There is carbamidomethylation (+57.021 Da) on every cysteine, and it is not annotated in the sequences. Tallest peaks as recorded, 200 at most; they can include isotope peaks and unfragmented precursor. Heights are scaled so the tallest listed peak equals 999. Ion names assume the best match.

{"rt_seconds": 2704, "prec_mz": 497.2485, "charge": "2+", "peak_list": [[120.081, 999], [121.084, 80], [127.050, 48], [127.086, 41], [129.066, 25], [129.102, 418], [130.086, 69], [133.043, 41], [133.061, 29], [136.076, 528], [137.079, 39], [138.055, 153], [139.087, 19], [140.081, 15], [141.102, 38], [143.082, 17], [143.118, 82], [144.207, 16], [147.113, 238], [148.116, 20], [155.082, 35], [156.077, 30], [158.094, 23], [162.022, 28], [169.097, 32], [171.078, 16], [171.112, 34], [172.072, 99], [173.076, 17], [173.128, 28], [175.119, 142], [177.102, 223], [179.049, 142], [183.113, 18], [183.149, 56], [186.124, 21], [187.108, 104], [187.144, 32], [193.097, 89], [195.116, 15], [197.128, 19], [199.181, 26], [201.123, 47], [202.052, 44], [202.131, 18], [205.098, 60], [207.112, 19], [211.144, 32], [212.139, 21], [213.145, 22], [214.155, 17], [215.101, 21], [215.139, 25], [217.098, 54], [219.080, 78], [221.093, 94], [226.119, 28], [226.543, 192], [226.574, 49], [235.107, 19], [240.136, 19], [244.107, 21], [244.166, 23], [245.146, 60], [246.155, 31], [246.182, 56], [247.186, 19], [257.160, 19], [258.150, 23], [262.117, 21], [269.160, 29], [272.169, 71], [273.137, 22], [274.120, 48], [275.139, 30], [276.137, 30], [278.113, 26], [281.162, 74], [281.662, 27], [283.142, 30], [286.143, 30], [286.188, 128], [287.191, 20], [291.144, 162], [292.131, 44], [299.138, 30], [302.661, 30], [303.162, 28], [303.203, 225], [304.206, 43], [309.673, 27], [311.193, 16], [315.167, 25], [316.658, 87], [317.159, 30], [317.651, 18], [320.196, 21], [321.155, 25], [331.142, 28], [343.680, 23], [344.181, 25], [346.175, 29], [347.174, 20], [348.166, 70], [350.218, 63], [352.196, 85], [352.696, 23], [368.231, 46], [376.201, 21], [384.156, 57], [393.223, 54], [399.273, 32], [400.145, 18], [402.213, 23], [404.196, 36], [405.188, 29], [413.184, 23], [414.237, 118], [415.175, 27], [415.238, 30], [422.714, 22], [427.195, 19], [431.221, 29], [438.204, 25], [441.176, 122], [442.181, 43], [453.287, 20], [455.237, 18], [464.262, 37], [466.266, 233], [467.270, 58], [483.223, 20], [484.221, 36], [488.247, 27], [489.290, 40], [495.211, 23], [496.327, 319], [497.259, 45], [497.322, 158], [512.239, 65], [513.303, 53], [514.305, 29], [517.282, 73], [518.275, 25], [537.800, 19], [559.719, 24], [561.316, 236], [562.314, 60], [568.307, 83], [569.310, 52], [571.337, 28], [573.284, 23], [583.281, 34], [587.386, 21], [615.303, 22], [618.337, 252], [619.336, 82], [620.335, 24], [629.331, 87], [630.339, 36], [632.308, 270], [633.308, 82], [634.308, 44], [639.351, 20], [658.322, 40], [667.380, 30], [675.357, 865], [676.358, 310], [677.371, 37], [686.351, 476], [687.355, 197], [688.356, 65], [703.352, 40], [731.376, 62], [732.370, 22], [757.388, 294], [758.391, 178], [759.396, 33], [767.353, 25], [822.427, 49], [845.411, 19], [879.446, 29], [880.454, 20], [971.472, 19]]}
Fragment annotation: 175.119 = y1 +R; 246.155 = y2 +A; 393.223 = y3 +F; 464.262 = y4 +A; 561.316 = y5 +P; 281.162 = y5²⁺; 618.337 = y6 +G; 309.673 = y6²⁺; 675.357 = y7 +G; 822.427 = y8 +F; 879.446 = y9 +G; 172.072 = b3 +GGG; 158.094 = y1-NH3; 376.201 = y3-NH3; 415.175 = b6-H2O; 488.247 = parent-H2O²⁺; 226.119 = int. GPA; 262.117 = int. GGF; 283.142 = int. GGPA; 120.081 = immonium F; 121.084 = immonium F iso1; 173.076 = b3 iso1; 281.662 = y5²⁺ iso1; 562.314 = y5 iso1; 619.336 = y6 iso1; 620.335 = y6 iso2; 676.358 = y7 iso1; 880.454 = y9 iso1
Rank 1: GGGFGGPAFAR, very high
Molecular formula: C45H64N14O12
Monoisotopic mass: 992.4828 Da
Error: -0.4 ppm
From protein: ABC-type multidrug transport system, ATPase and permease component (Ferpe_0389, H9UAI6)
Position in protein: 26-36
Protein's organism: Fervidobacterium pennivorans

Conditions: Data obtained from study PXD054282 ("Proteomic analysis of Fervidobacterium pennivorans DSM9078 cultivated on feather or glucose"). Taxon: Fervidobacterium pennivorans DSM 9078. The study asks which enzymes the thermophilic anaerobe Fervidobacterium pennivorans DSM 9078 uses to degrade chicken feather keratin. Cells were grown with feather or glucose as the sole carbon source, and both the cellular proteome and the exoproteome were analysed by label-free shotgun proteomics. Sample details: strain: DSM 9078; genome: CP003260. Proteolytic enzyme: trypsin. The peptides were measured on Orbitrap Exploris 480.